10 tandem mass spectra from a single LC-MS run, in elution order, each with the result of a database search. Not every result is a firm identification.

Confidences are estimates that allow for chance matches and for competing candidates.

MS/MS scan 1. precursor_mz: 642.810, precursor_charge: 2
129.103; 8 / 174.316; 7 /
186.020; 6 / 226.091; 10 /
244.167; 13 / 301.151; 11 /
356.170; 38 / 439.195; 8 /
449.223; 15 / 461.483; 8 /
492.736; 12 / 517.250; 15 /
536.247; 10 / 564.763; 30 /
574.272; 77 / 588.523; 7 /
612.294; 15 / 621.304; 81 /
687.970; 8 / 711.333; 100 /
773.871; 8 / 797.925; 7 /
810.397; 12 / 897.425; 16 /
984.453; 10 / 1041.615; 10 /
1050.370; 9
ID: [Carbamyl]-LGSSSVHGGGGGGGR
ID confidence: high
Share of listed intensity explained: 64%; Observed mass: 1283.605 Da; Order not fixed by the main ion series: G9-R15
Interpreted peaks:
129.103; 8 (a1) / 174.316; 7 (?) /
186.020; 6 (?) / 226.091; 10 (?) /
244.167; 13 (?) / 301.151; 11 (b3) /
356.170; 38 (b7++) / 439.195; 8 (?) /
449.223; 15 (y11++) / 461.483; 8 (?) /
492.736; 12 (y12++) / 517.250; 15 (y7) /
536.247; 10 (y13++) / 564.763; 30 (y14++) /
574.272; 77 (b6) / 588.523; 7 (?) /
612.294; 15 (?) / 621.304; 81 (?) /
687.970; 8 (?) / 711.333; 100 (b7) /
773.871; 8 (?) / 797.925; 7 (?) /
810.397; 12 (y10) / 897.425; 16 (y11) /
984.453; 10 (y12) / 1041.615; 10 (?) /
1050.370; 9 (?)

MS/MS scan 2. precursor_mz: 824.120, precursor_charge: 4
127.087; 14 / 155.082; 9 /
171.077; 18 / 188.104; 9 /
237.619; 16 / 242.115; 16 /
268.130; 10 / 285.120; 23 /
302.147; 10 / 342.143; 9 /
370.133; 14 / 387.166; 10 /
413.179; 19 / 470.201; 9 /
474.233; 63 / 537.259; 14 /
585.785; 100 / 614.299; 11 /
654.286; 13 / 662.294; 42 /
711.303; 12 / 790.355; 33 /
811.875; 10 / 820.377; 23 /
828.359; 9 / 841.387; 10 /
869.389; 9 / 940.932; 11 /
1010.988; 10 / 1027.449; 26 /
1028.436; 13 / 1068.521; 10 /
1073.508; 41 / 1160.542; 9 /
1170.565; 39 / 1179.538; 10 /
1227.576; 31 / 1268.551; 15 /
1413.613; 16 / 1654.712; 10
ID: GANGSP[Oxidation]GNDGAKGDAGAP[Oxidation]GAP[Oxidation]GNQGPP[Oxidation]GLQGMP[Oxidation]GER
ID confidence: very low
Observed mass: 3292.451 Da
Interpreted peaks:
127.087; 14 (internal GP-CO) / 155.082; 9 (internal GP) /
171.077; 18 (internal P[Oxidation]G) / 188.104; 9 (?) /
237.619; 16 (y4++) / 242.115; 16 (internal GAP[Oxidation]) /
268.130; 10 (internal GPP[Oxidation]) / 285.120; 23 (internal P[Oxidation]GN) /
302.147; 10 (?) / 342.143; 9 (?) /
370.133; 14 (b5-NH3) / 387.166; 10 (b5) /
413.179; 19 (internal P[Oxidation]GNQ) / 470.201; 9 (internal P[Oxidation]GNQG) /
474.233; 63 (y4) / 537.259; 14 (y10++) /
585.785; 100 (y11++) / 614.299; 11 (y12++) /
654.286; 13 (?) / 662.294; 42 (y6) /
711.303; 12 (?) / 790.355; 33 (y7) /
811.875; 10 (y16-NH3++) / 820.377; 23 (y16++) /
828.359; 9 (?) / 841.387; 10 (?) /
869.389; 9 (?) / 940.932; 11 (y19++) /
1010.988; 10 (?) / 1027.449; 26 (?) /
1028.436; 13 (?) / 1068.521; 10 (?) /
1073.508; 41 (y10) / 1160.542; 9 (?) /
1170.565; 39 (y11) / 1179.538; 10 (?) /
1227.576; 31 (y12) / 1268.551; 15 (?) /
1413.613; 16 (b17) / 1654.712; 10 (b20)

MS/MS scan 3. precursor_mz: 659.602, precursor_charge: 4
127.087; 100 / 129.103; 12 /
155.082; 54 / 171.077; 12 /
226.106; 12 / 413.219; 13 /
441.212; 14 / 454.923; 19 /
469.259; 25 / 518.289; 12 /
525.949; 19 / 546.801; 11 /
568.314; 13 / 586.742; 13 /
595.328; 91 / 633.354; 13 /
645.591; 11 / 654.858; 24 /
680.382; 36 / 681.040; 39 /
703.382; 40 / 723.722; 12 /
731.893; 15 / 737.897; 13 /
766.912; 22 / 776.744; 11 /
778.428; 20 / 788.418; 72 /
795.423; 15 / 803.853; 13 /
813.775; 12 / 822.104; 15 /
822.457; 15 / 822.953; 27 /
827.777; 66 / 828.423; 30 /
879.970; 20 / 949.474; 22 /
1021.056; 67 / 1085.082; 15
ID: GPPGSAGAPGKDGLNGLPGPIGP[Oxidation]P[Oxidation]GPRGR
ID confidence: very low
Other contenders: GPPGSAGAPGKDGLNGLPGPIGPP[Oxidation]GP[Oxidation]RGR (very low)
Same sequence; the site is what is uncertain.
Observed mass: 2634.379 Da
Interpreted peaks for the first candidate:
127.087; 100 (a2) / 129.103; 12 (?) /
155.082; 54 (b2) / 171.077; 12 (internal GP[Oxidation]) /
226.106; 12 (?) / 413.219; 13 (y8++) /
441.212; 14 (internal PGSAGA) / 454.923; 19 (?) /
469.259; 25 (?) / 518.289; 12 (y10++) /
525.949; 19 (?) / 546.801; 11 (y11++) /
568.314; 13 (internal PGKDGL) / 586.742; 13 (?) /
595.328; 91 (y12++) / 633.354; 13 (?) /
645.591; 11 (?) / 654.858; 24 (?) /
680.382; 36 (y14++) / 681.040; 39 (y21+++) /
703.382; 40 (?) / 723.722; 12 (y23+++) /
731.893; 15 (?) / 737.897; 13 (?) /
766.912; 22 (?) / 776.744; 11 (?) /
778.428; 20 (?) / 788.418; 72 (?) /
795.423; 15 (y26+++) / 803.853; 13 (?) /
813.775; 12 (?) / 822.104; 15 (?) /
822.457; 15 (y17++) / 822.953; 27 (y17++ 13C) /
827.777; 66 (y27+++) / 828.423; 30 (?) /
879.970; 20 (y18++) / 949.474; 22 (?) /
1021.056; 67 (y21++) / 1085.082; 15 (y23++)

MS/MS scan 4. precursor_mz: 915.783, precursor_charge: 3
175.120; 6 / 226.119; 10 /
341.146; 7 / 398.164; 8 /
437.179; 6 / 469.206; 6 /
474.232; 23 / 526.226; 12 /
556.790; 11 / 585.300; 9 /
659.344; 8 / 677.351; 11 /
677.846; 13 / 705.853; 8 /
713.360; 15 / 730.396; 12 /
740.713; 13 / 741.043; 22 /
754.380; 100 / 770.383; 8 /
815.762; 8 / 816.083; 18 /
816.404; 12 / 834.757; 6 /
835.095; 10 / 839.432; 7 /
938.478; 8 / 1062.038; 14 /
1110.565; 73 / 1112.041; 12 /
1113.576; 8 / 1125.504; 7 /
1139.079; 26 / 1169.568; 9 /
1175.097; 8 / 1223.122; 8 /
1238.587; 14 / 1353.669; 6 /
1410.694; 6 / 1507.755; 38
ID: GDAGPAGPP[Oxidation]GFQGLPGPSGPVGEAGKP[Oxidation]GER
ID confidence: moderate
Observed mass: 2744.327 Da
Interpreted peaks:
175.120; 6 (y1) / 226.119; 10 (internal AGP) /
341.146; 7 (internal DAGP) / 398.164; 8 (b5) /
437.179; 6 (?) / 469.206; 6 (b6) /
474.232; 23 (y4) / 526.226; 12 (b7) /
556.790; 11 (y11++) / 585.300; 9 (y12++) /
659.344; 8 (y6) / 677.351; 11 (y14++) /
677.846; 13 (?) / 705.853; 8 (y15++) /
713.360; 15 (y7-NH3) / 730.396; 12 (y7) /
740.713; 13 (?) / 741.043; 22 (?) /
754.380; 100 (y16++) / 770.383; 8 (?) /
815.762; 8 (?) / 816.083; 18 (?) /
816.404; 12 (?) / 834.757; 6 (y27+++) /
835.095; 10 (y27+++ 13C) / 839.432; 7 (y18++) /
938.478; 8 (?) / 1062.038; 14 (y22++) /
1110.565; 73 (y23++) / 1112.041; 12 (?) /
1113.576; 8 (?) / 1125.504; 7 (b13) /
1139.079; 26 (y24++) / 1169.568; 9 (y12) /
1175.097; 8 (?) / 1223.122; 8 (y26++) /
1238.587; 14 (b14) / 1353.669; 6 (y14) /
1410.694; 6 (y15) / 1507.755; 38 (y16)

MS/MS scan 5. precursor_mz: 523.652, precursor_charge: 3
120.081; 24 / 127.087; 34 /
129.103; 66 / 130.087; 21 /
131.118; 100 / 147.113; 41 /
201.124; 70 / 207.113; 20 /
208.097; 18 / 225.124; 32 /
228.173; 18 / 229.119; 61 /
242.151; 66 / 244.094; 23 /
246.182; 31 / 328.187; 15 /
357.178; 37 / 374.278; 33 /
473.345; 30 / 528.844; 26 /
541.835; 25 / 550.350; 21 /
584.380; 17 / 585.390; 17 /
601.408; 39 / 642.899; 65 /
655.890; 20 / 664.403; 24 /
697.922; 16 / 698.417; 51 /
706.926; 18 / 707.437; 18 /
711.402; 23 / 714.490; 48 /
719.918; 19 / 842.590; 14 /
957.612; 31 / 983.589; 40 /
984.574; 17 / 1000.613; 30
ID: no reliable match
Observed mass: 1567.934 Da

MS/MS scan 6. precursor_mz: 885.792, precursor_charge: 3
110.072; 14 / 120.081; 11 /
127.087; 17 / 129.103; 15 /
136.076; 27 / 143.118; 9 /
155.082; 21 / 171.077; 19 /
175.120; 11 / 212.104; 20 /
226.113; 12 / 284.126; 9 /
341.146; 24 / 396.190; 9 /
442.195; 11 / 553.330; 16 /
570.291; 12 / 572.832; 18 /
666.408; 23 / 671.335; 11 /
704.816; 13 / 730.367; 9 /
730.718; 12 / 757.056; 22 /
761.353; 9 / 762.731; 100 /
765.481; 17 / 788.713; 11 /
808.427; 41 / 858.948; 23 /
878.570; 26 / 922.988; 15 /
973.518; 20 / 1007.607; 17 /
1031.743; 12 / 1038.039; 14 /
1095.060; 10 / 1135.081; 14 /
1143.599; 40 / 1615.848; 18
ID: C[Pyro-carbamidomethyl]IIPNETKTPGAMDHELVLHQLR
ID confidence: moderate
Observed mass: 2654.354 Da
Interpreted peaks:
110.072; 14 (immonium H) / 120.081; 11 (?) /
127.087; 17 (internal PG-CO) / 129.103; 15 (?) /
136.076; 27 (?) / 143.118; 9 (?) /
155.082; 21 (internal PG) / 171.077; 19 (?) /
175.120; 11 (y1) / 212.104; 20 (internal PN) /
226.113; 12 (?) / 284.126; 9 (?) /
341.146; 24 (internal PNE) / 396.190; 9 (?) /
442.195; 11 (internal PNET) / 553.330; 16 (y4) /
570.291; 12 (internal PNETK) / 572.832; 18 (y9++) /
666.408; 23 (y5) / 671.335; 11 (internal PNETKT) /
704.816; 13 (?) / 730.367; 9 (?) /
730.718; 12 (?) / 757.056; 22 (?) /
761.353; 9 (?) / 762.731; 100 (y20+++) /
765.481; 17 (y6) / 788.713; 11 (?) /
808.427; 41 (y14++) / 858.948; 23 (y15++) /
878.570; 26 (y7) / 922.988; 15 (y16++) /
973.518; 20 (y17++) / 1007.607; 17 (y8) /
1031.743; 12 (?) / 1038.039; 14 (y18++) /
1095.060; 10 (y19++) / 1135.081; 14 (y20-NH3++) /
1143.599; 40 (y20++) / 1615.848; 18 (y14)

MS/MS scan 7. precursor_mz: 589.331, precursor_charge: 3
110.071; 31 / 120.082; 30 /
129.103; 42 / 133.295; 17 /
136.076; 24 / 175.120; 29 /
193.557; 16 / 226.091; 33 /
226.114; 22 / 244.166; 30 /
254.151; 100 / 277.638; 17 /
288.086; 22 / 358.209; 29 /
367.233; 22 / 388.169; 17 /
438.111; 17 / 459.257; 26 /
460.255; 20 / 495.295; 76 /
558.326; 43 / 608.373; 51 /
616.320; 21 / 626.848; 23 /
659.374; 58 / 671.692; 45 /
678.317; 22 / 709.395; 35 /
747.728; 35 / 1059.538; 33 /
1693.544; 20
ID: [Delta:H(2)C(2)]-VQIQIVGDDLTVTNPK
ID confidence: high
Share of listed intensity explained: 53%; Observed mass: 1764.971 Da; Order not fixed by the main ion series: V1-Q2, G7-L10, P15-K16
Interpreted peaks:
110.071; 31 (?) / 120.082; 30 (?) /
129.103; 42 (y1-H2O) / 133.295; 17 (?) /
136.076; 24 (?) / 175.120; 29 (?) /
193.557; 16 (?) / 226.091; 33 (?) /
226.114; 22 (?) / 244.166; 30 (y2) /
254.151; 100 (b2) / 277.638; 17 (?) /
288.086; 22 (internal GDD) / 358.209; 29 (y3) /
367.233; 22 (b3) / 388.169; 17 (?) /
438.111; 17 (?) / 459.257; 26 (y4) /
460.255; 20 (?) / 495.295; 76 (b4) /
558.326; 43 (y5) / 608.373; 51 (b5) /
616.320; 21 (?) / 626.848; 23 (?) /
659.374; 58 (y6) / 671.692; 45 (?) /
678.317; 22 (?) / 709.395; 35 (?) /
747.728; 35 (?) / 1059.538; 33 (y10) /
1693.544; 20 (?)

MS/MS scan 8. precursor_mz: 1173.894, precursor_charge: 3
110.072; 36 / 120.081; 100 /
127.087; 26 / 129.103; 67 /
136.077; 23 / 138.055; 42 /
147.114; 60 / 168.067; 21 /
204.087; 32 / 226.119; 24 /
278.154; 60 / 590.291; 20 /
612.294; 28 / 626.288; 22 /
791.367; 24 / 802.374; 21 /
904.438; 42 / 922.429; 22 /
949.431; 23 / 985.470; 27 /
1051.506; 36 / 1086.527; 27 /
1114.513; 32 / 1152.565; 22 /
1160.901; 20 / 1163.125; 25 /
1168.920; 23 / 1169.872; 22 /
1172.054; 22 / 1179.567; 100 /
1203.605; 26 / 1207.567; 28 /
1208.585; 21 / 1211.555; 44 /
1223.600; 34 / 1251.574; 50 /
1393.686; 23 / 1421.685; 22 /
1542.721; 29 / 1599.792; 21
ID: FRC[Carbamidomethyl]PETLFQPSFIGMESAGIHETTYNS[Formyl]IMK
ID confidence: very low
Other contenders: FRC[Carbamidomethyl]PETLFQPSFIGMESAGIHET[Formyl]TYNSIMK (very low); FRC[Carbamidomethyl]PETLFQPSFIGMESAGIHETT[Formyl]YNSIMK (very low)
Same sequence; the site is what is uncertain.
Observed mass: 3518.660 Da
Interpreted peaks for the first candidate:
110.072; 36 (immonium H) / 120.081; 100 (immonium F) /
127.087; 26 (?) / 129.103; 67 (y1-H2O) /
136.077; 23 (immonium Y) / 138.055; 42 (?) /
147.114; 60 (y1) / 168.067; 21 (?) /
204.087; 32 (?) / 226.119; 24 (internal QP) /
278.154; 60 (y2) / 590.291; 20 (b9++) /
612.294; 28 (?) / 626.288; 22 (y10++) /
791.367; 24 (?) / 802.374; 21 (?) /
904.438; 42 (b7) / 922.429; 22 (?) /
949.431; 23 (?) / 985.470; 27 (y8) /
1051.506; 36 (b8) / 1086.527; 27 (?) /
1114.513; 32 (y9) / 1152.565; 22 (?) /
1160.901; 20 (?) / 1163.125; 25 (?) /
1168.920; 23 (?) / 1169.872; 22 (?) /
1172.054; 22 (?) / 1179.567; 100 (b9) /
1203.605; 26 (?) / 1207.567; 28 (?) /
1208.585; 21 (?) / 1211.555; 44 (?) /
1223.600; 34 (?) / 1251.574; 50 (y10) /
1393.686; 23 (?) / 1421.685; 22 (y12) /
1542.721; 29 (?) / 1599.792; 21 (?)

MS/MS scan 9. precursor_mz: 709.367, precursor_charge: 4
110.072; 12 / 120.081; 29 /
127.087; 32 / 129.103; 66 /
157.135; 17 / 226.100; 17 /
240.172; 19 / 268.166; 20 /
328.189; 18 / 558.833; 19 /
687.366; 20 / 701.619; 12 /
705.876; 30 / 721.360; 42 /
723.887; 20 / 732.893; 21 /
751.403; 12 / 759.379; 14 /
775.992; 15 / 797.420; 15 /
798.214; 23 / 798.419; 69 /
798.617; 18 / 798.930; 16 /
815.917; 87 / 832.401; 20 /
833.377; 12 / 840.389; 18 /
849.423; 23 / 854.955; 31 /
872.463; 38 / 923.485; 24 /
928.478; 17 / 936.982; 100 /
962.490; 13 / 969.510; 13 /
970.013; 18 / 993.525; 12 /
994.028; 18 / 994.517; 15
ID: SEISELRRTMQGLEIELQS[Formyl]QLSMK
ID confidence: very low
Other contenders: SEISELRRTMQGLEIELQSQLS[Formyl]MK (very low)
Same sequence; the site is what is uncertain.
Observed mass: 2833.439 Da
Interpreted peaks for the first candidate:
110.072; 12 (?) / 120.081; 29 (?) /
127.087; 32 (?) / 129.103; 66 (y1-H2O) /
157.135; 17 (?) / 226.100; 17 (?) /
240.172; 19 (?) / 268.166; 20 (?) /
328.189; 18 (?) / 558.833; 19 (?) /
687.366; 20 (?) / 701.619; 12 (?) /
705.876; 30 (?) / 721.360; 42 (y6) /
723.887; 20 (y12++) / 732.893; 21 (?) /
751.403; 12 (b13++) / 759.379; 14 (?) /
775.992; 15 (?) / 797.420; 15 (b7-H2O) /
798.214; 23 (?) / 798.419; 69 (b7-NH3) /
798.617; 18 (?) / 798.930; 16 (?) /
815.917; 87 (b14++) / 832.401; 20 (y7-NH3) /
833.377; 12 (?) / 840.389; 18 (?) /
849.423; 23 (y7) / 854.955; 31 (?) /
872.463; 38 (b15++) / 923.485; 24 (?) /
928.478; 17 (b16-NH3++) / 936.982; 100 (b16++) /
962.490; 13 (y8) / 969.510; 13 (?) /
970.013; 18 (?) / 993.525; 12 (b17++) /
994.028; 18 (b17++ 13C) / 994.517; 15 (?)

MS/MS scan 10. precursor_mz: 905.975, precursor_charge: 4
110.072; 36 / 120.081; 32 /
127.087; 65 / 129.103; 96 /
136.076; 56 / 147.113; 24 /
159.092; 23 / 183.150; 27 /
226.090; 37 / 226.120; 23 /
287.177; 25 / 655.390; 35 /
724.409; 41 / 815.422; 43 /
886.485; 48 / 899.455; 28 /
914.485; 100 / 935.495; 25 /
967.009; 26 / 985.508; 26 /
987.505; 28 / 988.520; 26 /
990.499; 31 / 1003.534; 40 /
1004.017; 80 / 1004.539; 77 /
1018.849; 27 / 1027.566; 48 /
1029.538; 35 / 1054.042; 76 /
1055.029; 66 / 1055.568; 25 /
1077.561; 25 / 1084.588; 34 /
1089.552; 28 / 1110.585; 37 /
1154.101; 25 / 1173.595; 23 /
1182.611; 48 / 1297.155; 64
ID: RGITNLC[Carbamidomethyl]VIGGDGSLTGADTFRAEWSGLLQDLVK selected as M+1
ID confidence: high
Share of listed intensity explained: 48%; Observed mass: 3619.871 Da (M+1 peak); Order not fixed by the main ion series: R1-L6, G11-D12, G17-V33
Interpreted peaks:
110.072; 36 (?) / 120.081; 32 (immonium F) /
127.087; 65 (?) / 129.103; 96 (y1-H2O) /
136.076; 56 (?) / 147.113; 24 (y1) /
159.092; 23 (immonium W) / 183.150; 27 (?) /
226.090; 37 (?) / 226.120; 23 (?) /
287.177; 25 (?) / 655.390; 35 (b6) /
724.409; 41 (?) / 815.422; 43 (b7) /
886.485; 48 (a8) / 899.455; 28 (?) /
914.485; 100 (b8) / 935.495; 25 (?) /
967.009; 26 (?) / 985.508; 26 (?) /
987.505; 28 (?) / 988.520; 26 (?) /
990.499; 31 (?) / 1003.534; 40 (y18++) /
1004.017; 80 (?) / 1004.539; 77 (?) /
1018.849; 27 (?) / 1027.566; 48 (b9) /
1029.538; 35 (?) / 1054.042; 76 (y19++) /
1055.029; 66 (?) / 1055.568; 25 (?) /
1077.561; 25 (?) / 1084.588; 34 (b10) /
1089.552; 28 (?) / 1110.585; 37 (y20++) /
1154.101; 25 (y21++) / 1173.595; 23 (y22-H2O++) /
1182.611; 48 (y22++) / 1297.155; 64 (y25++)

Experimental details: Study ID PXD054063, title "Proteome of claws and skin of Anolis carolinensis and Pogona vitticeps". The study's record names Anolis carolinensis and Pogona vitticeps. Recorded for this sample: material: back skin. Proteins were cut into peptides with trypsin. Setup: Orbitrap Exploris 480, HCD.